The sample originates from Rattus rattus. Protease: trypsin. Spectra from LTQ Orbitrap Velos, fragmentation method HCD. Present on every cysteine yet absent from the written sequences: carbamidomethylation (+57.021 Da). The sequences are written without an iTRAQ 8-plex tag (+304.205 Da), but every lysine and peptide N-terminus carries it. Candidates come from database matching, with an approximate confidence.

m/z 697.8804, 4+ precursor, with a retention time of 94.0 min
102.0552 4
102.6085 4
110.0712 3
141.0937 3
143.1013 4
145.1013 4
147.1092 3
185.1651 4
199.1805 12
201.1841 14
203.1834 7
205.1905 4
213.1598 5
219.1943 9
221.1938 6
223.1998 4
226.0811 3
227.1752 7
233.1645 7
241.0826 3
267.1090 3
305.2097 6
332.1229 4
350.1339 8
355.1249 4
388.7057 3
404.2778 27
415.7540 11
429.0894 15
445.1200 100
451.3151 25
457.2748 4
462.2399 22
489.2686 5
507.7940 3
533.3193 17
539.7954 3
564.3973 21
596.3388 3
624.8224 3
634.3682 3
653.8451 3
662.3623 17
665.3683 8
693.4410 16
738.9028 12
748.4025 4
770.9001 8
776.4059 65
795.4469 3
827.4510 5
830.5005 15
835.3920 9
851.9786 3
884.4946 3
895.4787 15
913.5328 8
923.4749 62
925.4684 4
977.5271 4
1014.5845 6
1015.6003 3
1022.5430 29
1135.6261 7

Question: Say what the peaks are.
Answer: E immonium = 102.06, H immonium = 110.07, VI-CO internal = 185.17, IL-CO internal = 199.18, VI internal = 213.16, IL internal = 227.18, HE internal = 267.11, tag ion = 305.21, FSD-H2O internal = 332.12, FSD internal = 350.13, b1 = 404.28, y4^2+ = 415.75, y1 = 451.32, y5-CH4SO^2+ = 457.27, y5^2+ = 489.27, y6-CH4SO^2+ = 507.79, b2 = 533.32, y6^2+ = 539.80, y2 = 564.40, y7^2+ = 596.34, a3 = 634.37, y8^2+ = 653.85, b3 = 662.36, y3 = 693.44, y10-CH4SO^2+ = 738.90, a4 = 748.40, y10^2+ = 770.90, b4 = 776.41, y11-CH4SO^2+ = 795.45, y11^2+ = 827.45, y4 = 830.50, a5 = 895.48, y5-CH4SO = 913.53, b5 = 923.47, y5 = 977.53, y6-CH4SO = 1014.58, y6-CH4SO iso1 = 1015.60, b6 = 1022.54, b7 = 1135.63

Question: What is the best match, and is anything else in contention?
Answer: VEENFVILFSDLTM[Oxidation]HELK
P(correct): 0.99

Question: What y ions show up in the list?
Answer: y1, y2, y3, y4, y5, y6, y7, y8, y10 and y11.

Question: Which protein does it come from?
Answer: Transcription elongation factor SPT5 (Supt5h, A0A8I5ZR84, Rattus norvegicus), residues 494 to 511.

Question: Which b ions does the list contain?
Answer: b1, b2, b3, b4, b5, b6 and b7.